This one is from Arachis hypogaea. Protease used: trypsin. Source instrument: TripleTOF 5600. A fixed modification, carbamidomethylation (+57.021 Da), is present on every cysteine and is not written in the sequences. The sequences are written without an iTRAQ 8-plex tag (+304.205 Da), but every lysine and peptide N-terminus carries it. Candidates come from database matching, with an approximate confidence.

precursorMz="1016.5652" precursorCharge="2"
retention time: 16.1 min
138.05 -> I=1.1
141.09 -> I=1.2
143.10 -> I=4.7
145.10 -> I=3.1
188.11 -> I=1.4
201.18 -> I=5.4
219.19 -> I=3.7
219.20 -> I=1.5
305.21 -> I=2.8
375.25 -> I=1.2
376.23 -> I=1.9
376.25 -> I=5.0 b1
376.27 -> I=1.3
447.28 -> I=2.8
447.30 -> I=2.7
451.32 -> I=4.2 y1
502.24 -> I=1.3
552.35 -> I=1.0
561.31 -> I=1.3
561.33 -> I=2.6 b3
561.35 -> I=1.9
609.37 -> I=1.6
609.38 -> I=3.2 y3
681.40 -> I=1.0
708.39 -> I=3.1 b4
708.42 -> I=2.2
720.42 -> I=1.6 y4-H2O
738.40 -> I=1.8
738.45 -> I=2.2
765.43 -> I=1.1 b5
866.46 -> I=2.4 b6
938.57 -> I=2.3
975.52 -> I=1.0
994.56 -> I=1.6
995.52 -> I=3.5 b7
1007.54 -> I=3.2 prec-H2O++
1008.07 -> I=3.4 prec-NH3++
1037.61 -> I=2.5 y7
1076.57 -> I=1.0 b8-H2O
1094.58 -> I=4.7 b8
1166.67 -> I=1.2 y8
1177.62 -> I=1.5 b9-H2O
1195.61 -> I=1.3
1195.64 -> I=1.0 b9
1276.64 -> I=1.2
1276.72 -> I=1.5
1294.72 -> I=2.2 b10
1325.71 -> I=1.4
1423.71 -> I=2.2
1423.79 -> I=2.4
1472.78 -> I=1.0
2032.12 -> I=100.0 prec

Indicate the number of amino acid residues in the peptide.
14 amino acid residues.

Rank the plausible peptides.
AANFGTEVTVEGTK
Confidence in the match: very high
Competing matches: none

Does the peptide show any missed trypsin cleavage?
Zero.